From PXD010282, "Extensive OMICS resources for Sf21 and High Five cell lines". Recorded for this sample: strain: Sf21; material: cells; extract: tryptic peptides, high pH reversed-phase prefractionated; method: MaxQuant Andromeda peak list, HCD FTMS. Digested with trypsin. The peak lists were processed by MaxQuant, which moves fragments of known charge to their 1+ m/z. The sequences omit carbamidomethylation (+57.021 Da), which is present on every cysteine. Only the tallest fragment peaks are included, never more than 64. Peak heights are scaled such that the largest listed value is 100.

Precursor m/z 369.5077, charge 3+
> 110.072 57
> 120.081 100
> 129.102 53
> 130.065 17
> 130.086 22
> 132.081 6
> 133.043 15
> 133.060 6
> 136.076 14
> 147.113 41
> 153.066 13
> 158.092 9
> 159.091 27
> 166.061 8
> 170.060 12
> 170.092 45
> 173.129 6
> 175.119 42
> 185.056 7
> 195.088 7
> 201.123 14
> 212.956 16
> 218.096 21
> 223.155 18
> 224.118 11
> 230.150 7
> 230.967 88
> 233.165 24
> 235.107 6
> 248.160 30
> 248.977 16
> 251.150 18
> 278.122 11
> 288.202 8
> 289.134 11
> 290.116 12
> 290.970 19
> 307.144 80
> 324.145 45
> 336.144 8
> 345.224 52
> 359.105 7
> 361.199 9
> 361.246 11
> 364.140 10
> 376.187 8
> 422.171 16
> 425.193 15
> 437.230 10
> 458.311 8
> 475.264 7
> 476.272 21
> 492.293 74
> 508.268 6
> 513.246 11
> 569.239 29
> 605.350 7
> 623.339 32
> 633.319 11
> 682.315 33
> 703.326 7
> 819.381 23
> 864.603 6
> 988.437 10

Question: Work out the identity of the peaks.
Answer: 110.072 (H immonium) | 120.081 (F immonium) | 129.102 (y1-H2O) | 130.086 (y1-NH3) | 133.043 (C(cam) immonium) | 147.113 (y1) | 159.091 (W immonium) | 289.134 (y2-H2O) | 290.116 (y2-NH3) | 307.144 (y2) | 376.187 (int(IFD)) | 422.171 (y3) | 425.193 (b3) | 437.230 (int(WHI)) | 513.246 (int(HIFD)) | 569.239 (y4) | 819.381 (y6) | 988.437 (y7-NH3)

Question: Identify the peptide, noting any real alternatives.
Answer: TWHIFDCK
Match confidence: confident

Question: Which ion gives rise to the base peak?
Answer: The ion F immonium gives the peak at m/z 120.081; it corresponds to the immonium ion of phenylalanine.